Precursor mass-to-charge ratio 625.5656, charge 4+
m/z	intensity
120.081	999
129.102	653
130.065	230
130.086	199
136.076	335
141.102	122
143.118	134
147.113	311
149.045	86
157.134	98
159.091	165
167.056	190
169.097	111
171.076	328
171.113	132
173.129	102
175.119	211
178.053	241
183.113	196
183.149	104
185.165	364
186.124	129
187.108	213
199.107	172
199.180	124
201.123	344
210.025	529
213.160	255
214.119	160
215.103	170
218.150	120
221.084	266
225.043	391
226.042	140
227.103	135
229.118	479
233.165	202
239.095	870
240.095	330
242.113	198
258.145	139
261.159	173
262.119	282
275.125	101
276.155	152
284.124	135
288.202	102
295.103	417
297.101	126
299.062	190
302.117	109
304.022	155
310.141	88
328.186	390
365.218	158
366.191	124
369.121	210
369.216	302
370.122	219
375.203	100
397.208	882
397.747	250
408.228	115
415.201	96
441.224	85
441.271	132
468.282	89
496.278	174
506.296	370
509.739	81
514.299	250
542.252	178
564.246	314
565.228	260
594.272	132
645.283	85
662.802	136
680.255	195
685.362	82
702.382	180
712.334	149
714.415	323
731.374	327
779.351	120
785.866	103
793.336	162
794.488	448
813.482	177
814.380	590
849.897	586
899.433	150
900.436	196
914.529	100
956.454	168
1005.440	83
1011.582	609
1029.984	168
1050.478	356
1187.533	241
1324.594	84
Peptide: LDVLFNVAGFVHHGTVLDC[Carbamidomethyl]EEK, 99%
PTMs: carbamidomethylation on C19; Chemical formula: C112H171N29O34S; Calculated monoisotopic mass: 2498.2264 Da; Intensity explained: 33%; Bonds covered: 17 of 21; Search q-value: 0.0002; Protein match: Dehydrogenase/reductase SDR family member 6 (BDH2, Q9BUT1); Location: 75-96; Species: Homo sapiens; Neutral mass: 2498.233 Da; Residues whose order the peaks leave open: L1-D2, G14-V16, C19-E20
Annotation: 120.081 Imm-F | 129.102 y1-H2O | 814.380 y14^2+ | 849.897 y15^2+ | 229.118 b2 | 328.186 b3 | 1050.478 y9 | 201.123 a2 | 147.113 y1 | 565.228 y4 | 1187.533 y10 | 130.086 y1-NH3 | 680.255 y5 | 702.382 b6 | 956.454 y17^2+ | 1029.984 y18^2+ | 793.336 y6 | 276.155 y2 | 899.433 y16^2+ | 712.334 y12^2+ | 258.145 y2-H2O | 662.802 y11^2+ | 441.271 b4 | 594.272 y10^2+ | 785.866 y13^2+ | 375.203 LFN internal | 441.224 GFVH internal | 1324.594 y11

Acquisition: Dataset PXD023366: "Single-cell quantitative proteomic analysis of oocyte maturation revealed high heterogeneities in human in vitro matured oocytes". Sample origin: Homo sapiens. Experimental condition: material: oocyte (single cell); time: metaphase II; treatment: in vitro maturation. Enzyme: trypsin. Instrument: Q Exactive HF (fragmentation by HCD).